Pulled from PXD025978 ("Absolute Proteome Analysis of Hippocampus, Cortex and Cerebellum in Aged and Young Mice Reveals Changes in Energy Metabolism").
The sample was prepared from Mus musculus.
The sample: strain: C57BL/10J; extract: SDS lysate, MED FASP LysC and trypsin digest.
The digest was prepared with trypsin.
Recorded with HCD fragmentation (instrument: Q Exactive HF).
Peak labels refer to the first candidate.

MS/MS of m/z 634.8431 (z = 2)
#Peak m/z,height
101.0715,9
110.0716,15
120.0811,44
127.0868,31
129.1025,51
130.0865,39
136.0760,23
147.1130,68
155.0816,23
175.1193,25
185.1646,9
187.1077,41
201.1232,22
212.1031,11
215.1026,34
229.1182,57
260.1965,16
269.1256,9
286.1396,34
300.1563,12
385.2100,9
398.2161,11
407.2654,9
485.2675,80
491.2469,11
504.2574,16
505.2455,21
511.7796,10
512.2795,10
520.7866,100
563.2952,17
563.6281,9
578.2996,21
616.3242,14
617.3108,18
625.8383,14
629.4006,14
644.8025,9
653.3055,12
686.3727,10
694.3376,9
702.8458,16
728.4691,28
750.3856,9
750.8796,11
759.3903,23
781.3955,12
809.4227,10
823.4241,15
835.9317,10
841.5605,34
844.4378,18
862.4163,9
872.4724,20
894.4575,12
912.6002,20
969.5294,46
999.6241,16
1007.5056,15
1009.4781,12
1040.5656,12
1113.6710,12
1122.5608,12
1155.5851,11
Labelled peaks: 520.7866 (y9++) | 485.2675 (y8++) | 147.1130 (y1) | 229.1182 (b2) | 129.1025 (y1-H2O) | 969.5294 (y8) | 120.0811 (immonium F) | 130.0865 (y1-NH3) | 127.0868 (int(PG-CO)) | 155.0816 (int(PG)) | 201.1232 (a2) | 578.2996 (y10++) | 505.2455 (b9++) | 872.4724 (y7) | 260.1965 (y2) | 110.0716 (immonium H) | 625.8383 (parent-H2O++) | 300.1563 (b3) | 1009.4781 (b9) | 1122.5608 (b10) | 1040.5656 (y9) | 1155.5851 (y10) | 512.2795 (y9-H2O++ M+1) | 511.7796 (y9-H2O++) | 407.2654 (y3) | 862.4163 (b8)
Proposed peptide: IDAPGHRDFIK
Match probability: 99%
Elemental formula: C57H89N17O16
Precursor error: +3.4 ppm
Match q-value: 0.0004
Measured neutral mass: 1267.672 Da
Peptide ends: one end was not made by the enzyme
Stretches of unproven order: G5-D8